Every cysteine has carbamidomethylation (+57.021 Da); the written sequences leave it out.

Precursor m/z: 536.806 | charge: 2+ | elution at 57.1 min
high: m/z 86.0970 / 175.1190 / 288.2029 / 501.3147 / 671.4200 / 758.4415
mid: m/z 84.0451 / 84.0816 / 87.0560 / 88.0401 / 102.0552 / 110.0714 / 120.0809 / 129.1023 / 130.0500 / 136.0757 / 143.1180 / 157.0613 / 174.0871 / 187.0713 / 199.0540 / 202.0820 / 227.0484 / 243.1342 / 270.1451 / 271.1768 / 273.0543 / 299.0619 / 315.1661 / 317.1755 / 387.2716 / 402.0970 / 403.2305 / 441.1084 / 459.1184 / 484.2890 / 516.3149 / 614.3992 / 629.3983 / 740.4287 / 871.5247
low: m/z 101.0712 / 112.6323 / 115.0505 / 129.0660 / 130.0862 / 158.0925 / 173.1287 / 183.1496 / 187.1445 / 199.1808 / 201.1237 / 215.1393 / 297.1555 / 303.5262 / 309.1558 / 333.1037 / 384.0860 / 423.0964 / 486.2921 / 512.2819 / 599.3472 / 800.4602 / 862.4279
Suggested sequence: NSLEILDLR
How sure: confident
PTMs: none
Formula: C46H81N13O16
Matched intensity: 55%
Bonds covered: 7 of 8
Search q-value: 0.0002
Residues whose order the peaks leave open: N1-S2
Fragment matches: 86.10 [Imm-L/I], 288.20 [y2], 758.44 [y6], 175.12 [y1], 629.40 [y5], 102.06 [Imm-E], 871.52 [y7], 84.05 [Imm-E-H2O], 174.09 [a2], 202.08 [b2], 87.06 [a1], 315.17 [b3], 403.23 [y3], 516.31 [y4], 88.04 [Imm-D], 271.18 [y2-NH3], 243.13 [internal-LE], 740.43 [y6-H2O], 215.14 [internal-LE-CO], 173.13 [internal-SL-CO], 297.16 [b3-H2O], 201.12 [internal-SL], 158.09 [y1-NH3]

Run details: The sample was taken from Schistosoma mansoni. Digest: trypsin.